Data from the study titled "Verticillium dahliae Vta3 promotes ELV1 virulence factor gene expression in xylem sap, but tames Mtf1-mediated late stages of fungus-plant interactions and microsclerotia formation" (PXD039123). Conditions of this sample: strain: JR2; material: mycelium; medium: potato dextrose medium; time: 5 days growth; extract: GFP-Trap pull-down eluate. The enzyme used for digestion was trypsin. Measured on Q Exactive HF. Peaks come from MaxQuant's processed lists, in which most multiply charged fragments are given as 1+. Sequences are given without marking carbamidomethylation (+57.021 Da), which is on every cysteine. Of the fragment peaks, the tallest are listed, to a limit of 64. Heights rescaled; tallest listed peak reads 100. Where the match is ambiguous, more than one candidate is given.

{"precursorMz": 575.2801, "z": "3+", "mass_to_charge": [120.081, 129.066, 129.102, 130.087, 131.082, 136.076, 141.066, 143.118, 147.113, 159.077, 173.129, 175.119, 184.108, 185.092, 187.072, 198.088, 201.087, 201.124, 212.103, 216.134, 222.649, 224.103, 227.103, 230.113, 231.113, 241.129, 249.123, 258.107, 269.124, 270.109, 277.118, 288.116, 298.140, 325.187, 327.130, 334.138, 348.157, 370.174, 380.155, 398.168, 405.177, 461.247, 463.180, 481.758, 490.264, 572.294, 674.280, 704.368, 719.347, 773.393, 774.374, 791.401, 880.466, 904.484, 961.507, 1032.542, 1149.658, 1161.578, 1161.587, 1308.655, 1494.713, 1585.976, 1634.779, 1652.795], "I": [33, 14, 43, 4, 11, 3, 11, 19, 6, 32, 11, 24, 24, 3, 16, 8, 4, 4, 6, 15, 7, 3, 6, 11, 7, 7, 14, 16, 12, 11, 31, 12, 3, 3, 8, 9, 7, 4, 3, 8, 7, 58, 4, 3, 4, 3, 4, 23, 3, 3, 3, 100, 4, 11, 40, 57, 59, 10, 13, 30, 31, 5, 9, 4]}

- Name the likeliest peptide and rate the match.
  #1 AGTGEFEAGISKDGQTR (0.99)

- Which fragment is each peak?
  175.119 (y1); 461.247 (y4); 704.368 (y6); 791.401 (y7); 904.484 (y8); 961.507 (y9); 1032.542 (y10); 1161.587 (y11); 1308.655 (y12); 719.347 (y13^2+); 1494.713 (y14); 1652.795 (y16); 129.066 (b2); 230.113 (b3); 773.393 (y7-H2O); 774.374 (y7-NH3); 572.294 (y11-H2O^2+); 1634.779 (y16-H2O); 212.103 (b3-H2O); 269.124 (b4-H2O); 398.168 (b5-H2O); 674.280 (b7-H2O); 131.082 (internal GT-CO); 141.066 (internal GT-H2O); 159.077 (internal GT); 173.129 (internal IS-CO); 187.072 (internal GE); 201.087 (internal EA); 201.124 (internal IS); 216.134 (internal SK); 249.123 (internal EF-CO); 258.107 (internal EAG); 277.118 (internal EF); 334.138 (internal GEF); 348.157 (internal FEA); 405.177 (internal FEAG); 463.180 (internal GEFE); 120.081 (immonium F)

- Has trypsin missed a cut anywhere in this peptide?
  1 (after K12).